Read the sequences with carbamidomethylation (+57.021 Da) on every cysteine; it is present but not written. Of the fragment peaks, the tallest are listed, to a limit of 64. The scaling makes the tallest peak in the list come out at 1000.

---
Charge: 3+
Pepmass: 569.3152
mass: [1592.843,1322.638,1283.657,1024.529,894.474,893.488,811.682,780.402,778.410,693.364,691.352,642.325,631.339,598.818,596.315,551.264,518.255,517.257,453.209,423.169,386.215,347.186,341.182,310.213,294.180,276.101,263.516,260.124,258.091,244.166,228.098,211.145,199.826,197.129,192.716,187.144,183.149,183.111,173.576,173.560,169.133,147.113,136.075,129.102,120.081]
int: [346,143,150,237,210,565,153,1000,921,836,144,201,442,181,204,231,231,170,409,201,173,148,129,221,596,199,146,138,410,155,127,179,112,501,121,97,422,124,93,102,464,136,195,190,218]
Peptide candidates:
1. LPVLSATMLSPHTNPK	99%
Mods: none
Precursor mass error: +0.3 ppm
Explained intensity: 52%
Cleavages seen: 12 of 15
Protein match: Histone-lysine N-methyltransferase 2C-like (LOC113500809, A0A7E5W9Z4)
Position in protein: 2960-2975
Peak labels: y1 = 147.113; y2 = 244.166; y5 = 596.315; y6 = 693.364; y6(2+) = 347.186; y7 = 780.402; y8 = 893.488; y9 = 1024.529; y11(2+) = 598.818; y12 = 1283.657; y12(2+) = 642.325; y15 = 1592.843; b2 = 211.145; b3 = 310.213; y1-18 = 129.102; y3-17 = 341.182; a2 = 183.149; internal-PV-28 = 169.133; internal-PV = 197.129; internal-SAT = 260.124

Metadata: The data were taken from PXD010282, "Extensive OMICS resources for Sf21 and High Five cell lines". Organisms in this study: Spodoptera frugiperda and Trichoplusia ni. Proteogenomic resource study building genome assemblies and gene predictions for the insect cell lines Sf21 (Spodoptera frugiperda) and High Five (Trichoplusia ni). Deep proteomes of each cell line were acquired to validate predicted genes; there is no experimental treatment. Recorded for this sample: strain: High Five; material: cells; extract: tryptic peptides, high pH reversed-phase prefractionated; method: MaxQuant Andromeda peak list, HCD FTMS. Peptides were generated by digestion with trypsin. The software merged each recognised isotope cluster into one peak at charge 1.